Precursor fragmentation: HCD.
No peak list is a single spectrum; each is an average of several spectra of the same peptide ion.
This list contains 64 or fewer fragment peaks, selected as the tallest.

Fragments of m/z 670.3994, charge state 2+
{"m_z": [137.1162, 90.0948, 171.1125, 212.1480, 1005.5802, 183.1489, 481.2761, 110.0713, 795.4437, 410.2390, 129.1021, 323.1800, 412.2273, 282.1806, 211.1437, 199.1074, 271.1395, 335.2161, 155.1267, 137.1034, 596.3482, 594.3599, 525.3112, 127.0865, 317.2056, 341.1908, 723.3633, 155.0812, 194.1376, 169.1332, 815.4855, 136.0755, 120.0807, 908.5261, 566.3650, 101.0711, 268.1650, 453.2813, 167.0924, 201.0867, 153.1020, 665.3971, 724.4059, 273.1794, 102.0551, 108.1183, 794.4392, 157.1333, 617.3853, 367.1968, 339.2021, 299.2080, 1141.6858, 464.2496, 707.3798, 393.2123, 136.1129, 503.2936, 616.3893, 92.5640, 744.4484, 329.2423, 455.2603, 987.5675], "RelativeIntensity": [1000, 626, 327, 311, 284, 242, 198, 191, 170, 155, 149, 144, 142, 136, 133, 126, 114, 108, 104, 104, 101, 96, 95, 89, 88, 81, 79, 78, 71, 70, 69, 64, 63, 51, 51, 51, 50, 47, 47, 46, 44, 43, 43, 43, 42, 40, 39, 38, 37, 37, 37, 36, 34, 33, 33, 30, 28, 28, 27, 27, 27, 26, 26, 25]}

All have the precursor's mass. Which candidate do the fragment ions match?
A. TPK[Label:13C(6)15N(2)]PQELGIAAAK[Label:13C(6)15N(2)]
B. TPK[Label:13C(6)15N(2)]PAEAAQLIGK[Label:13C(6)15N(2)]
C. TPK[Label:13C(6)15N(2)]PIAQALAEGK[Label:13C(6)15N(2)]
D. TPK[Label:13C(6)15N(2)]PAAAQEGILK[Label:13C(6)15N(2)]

TPK[Label:13C(6)15N(2)]PIAQALAEGK[Label:13C(6)15N(2)], labeled C.

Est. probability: 99%
Fragment assignments: 101.0711 is imm. Q; 102.0551 is imm. E; 137.1162 is y(1)-H2O; 155.1267 is y(1); 171.1125 is a(2); 194.1376 is y(2)-H2O; 199.1074 is b(2); 212.1480 is y(2); 271.1395 is AQA internal; 282.1806 is PIA internal; 317.2056 is b(3)-H2O; 323.1800 is y(3)-H2O; 335.2161 is b(3); 341.1908 is y(3); 410.2390 is PIAQ internal; 412.2273 is y(4); 481.2761 is PIAQA internal; 503.2936 is y(10)^2; 525.3112 is y(5); 594.3599 is PIAQAL internal; 596.3482 is y(6); 616.3893 is b(6); 707.3798 is y(7)-NH3; 724.4059 is y(7); 744.4484 is b(7); 795.4437 is y(8); 815.4855 is b(8); 908.5261 is y(9); 987.5675 is y(10)-H2O; 1005.5802 is y(10); 1141.6858 is y(11)